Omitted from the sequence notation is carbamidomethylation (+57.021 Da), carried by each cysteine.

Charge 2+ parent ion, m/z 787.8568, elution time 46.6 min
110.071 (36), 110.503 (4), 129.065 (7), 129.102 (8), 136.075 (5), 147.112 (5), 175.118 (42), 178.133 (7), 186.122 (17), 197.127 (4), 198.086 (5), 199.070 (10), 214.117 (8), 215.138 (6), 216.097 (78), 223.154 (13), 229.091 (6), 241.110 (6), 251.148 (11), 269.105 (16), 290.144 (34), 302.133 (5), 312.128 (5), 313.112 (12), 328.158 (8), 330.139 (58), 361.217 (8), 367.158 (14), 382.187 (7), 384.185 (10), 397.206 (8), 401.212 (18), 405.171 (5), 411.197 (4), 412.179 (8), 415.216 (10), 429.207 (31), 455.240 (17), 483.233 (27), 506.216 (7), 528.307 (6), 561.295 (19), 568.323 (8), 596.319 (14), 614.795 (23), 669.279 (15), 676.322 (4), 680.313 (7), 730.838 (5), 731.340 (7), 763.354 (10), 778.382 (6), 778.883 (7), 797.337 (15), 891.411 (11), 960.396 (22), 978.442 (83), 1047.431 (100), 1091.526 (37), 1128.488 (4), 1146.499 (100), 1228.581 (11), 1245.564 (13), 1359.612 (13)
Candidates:
- TNNVVSYQYTDDR	very strong
Modified residues: none
Explained intensity: 57%
Protein: C-C motif chemokine (LOC115573652, A0A671WZE2)
Peak annotations: 136.075 (immonium Y); 175.118 (y1); 186.122 (internal NV-CO); 198.086 (b2-H2O); 199.070 (b2-NH3); 214.117 (internal NV); 216.097 (b2); 229.091 (internal NN); 290.144 (y2); 312.128 (b3-H2O); 313.112 (b3-NH3); 328.158 (internal NNV); 330.139 (b3); 401.212 (a4); 405.171 (y3); 411.197 (b4-H2O); 412.179 (b4-NH3); 429.207 (b4); 506.216 (y4); 669.279 (y5); 680.313 (y11²⁺); 797.337 (y6); 960.396 (y7); 1047.431 (y8); 1128.488 (y9-H2O); 1146.499 (y9); 1245.564 (y10); 1359.612 (y11)

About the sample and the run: Sample origin: Sparus aurata. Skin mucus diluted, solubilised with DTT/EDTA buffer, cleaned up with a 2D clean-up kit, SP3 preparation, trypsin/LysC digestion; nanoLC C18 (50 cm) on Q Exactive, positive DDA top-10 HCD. Recorded for this sample: material: skin mucus; treatment: hypoxia. The protease here was trypsin. Acquired on Q Exactive.